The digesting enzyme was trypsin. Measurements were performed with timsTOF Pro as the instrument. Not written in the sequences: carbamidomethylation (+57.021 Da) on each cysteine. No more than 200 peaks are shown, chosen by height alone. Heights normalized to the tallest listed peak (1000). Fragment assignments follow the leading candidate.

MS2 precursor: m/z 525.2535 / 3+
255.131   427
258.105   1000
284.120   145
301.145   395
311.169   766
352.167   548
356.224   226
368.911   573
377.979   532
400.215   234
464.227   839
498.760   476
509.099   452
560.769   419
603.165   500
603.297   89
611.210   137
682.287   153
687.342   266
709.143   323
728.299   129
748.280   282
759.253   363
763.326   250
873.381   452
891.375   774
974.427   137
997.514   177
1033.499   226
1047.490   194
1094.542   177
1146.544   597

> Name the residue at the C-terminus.
Arginine, R.

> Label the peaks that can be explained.
m/z 258.11: b(3)
m/z 891.38: y(6)
m/z 1146.54: y(9)
m/z 687.34: y(12)^2
m/z 763.33: y(5)
m/z 1047.49: y(8)
m/z 603.30: y(4)

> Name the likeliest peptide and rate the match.
AEGAVVGVQCHYQR (prob. 0.99)

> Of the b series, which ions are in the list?
b3.

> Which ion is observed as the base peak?
The identity of the m/z 258.105 peak is b(3): the first 3 residues (AEG), charge 1+.